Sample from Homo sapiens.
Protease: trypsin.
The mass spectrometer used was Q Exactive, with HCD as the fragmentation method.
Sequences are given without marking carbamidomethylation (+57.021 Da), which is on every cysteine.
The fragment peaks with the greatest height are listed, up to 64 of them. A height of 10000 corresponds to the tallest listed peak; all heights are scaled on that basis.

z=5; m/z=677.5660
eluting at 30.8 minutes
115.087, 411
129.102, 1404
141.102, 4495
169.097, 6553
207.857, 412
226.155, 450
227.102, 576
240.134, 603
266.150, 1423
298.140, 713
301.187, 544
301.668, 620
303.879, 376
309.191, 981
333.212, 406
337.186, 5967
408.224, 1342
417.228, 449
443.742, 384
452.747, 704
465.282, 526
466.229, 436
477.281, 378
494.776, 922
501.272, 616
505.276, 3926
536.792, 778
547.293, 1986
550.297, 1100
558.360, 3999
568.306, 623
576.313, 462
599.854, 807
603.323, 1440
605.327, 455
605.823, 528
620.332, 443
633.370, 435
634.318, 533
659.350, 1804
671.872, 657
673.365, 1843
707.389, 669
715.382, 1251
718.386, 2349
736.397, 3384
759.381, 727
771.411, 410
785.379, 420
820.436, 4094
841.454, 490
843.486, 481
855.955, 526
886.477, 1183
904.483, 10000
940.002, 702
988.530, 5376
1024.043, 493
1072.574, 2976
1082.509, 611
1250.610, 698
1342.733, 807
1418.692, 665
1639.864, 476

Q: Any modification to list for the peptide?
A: None.

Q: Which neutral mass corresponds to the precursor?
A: (m/z − 1.00728) × 5 = 3382.794 Da.

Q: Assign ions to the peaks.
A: y1-H2O (129.102), int. PA-CO (141.102), int. PA (169.097), int. KP (226.155), int. PE (227.102), b5-H2O++ (240.134), int. PAP (266.150), int. APE (298.140), y3 (333.212), int. PAPA (337.186), b9-H2O++ (408.224), b9++ (417.228), b10-H2O++ (443.742), b10++ (452.747), int. PAPEA (466.229), y9++ (494.776), b11++ (501.272), int. PAPAPA (505.276), b12++ (536.792), y15+++ (547.293), b6-H2O (550.297), y5 (558.360), b6 (568.306), b13-H2O++ (576.313), y17+++ (603.323), y19+++ (659.350), y12++ (671.872), y13++ (707.389), y21+++ (715.382), b8-H2O (718.386), b8 (736.397), y23+++ (771.411), y15++ (820.436), y16++ (855.955), b10-H2O (886.477), b10 (904.483), y18++ (940.002), y20++ (1024.043), b12 (1072.574), y12 (1342.733), y15 (1639.864)

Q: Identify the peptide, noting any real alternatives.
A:
  EAAKPAPAPAPAPAPAPAPAPEAPKEPAFDPKSVK | almost certain, 99%

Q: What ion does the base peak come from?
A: The identity of the m/z 904.483 peak is b10: the first 10 residues (EAAKPAPAPA), charge 1+.

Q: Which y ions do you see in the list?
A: y3, y5, y9, y12, y13, y15, y16, y17, y18, y19, y20, y21 and y23.

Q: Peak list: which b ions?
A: b6, b8, b9, b10, b11 and b12.